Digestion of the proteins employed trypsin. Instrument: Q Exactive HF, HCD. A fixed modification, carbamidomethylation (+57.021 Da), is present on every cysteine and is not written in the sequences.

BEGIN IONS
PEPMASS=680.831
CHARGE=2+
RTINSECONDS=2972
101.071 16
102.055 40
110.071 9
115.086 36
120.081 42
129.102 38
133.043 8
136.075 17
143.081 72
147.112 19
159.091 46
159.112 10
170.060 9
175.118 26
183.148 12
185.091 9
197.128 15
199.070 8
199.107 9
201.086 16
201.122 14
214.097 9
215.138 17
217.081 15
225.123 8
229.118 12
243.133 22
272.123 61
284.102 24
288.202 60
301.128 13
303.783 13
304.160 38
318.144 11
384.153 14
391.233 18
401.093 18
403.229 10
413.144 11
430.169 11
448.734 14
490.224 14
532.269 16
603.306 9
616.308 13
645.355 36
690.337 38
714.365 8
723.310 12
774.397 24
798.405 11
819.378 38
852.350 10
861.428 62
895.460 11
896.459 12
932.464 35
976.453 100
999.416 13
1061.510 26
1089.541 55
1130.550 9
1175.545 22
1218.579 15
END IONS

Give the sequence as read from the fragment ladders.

The precursor m/z of 680.831 at charge 2+ translates to a neutral mass of 1359.647 Da.

y ions read from the C-terminal end; the starting point is water plus a proton (19.018):
y1 175.118: +156.100 = R
y2 288.202: +113.084 = L/I
y3 403.229: +115.027 = D
y4 532.269: +129.040 = E
y5 645.355: +113.086 = L/I
y6 774.397: +129.042 = E
y7 861.428: +87.031 = S
y8 976.453: +115.025 = a mass that would fit D
y9 1089.541: +113.088 = L/I
y10 1218.579: +129.038 = E
What is left from the last y ion to MH+: 142.08 = a mass that would fit A + A

b-ion ladder, read starting at the N-terminus, from a single proton (1.007):
b2 143.081: +142.074 = a mass that would fit A + A
b3 272.123: +129.042 = E

Reading, N- to C-terminus: [142.074]EL[115.025]SELEDLR (unresolved stretches are given as masses). L stands for leucine or isoleucine, which have the same mass.

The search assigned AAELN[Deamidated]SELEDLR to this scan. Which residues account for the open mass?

142.074: AA, 142.074 by calculation
115.025: N[Deamidated], 115.027 by calculation
Its calculated mass is 1359.652 Da, and the precursor gives 1359.647.

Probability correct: 99%
Identified fragments:
* 175.118 = y1
* 288.202 = y2
* 403.229 = y3
* 532.269 = y4
* 645.355 = y5
* 774.397 = y6
* 861.428 = y7
* 976.453 = y8
* 1089.541 = y9
* 1218.579 = y10
* 143.081 = b2
* 272.123 = b3
* 115.086 = a2
* 102.055 = imm E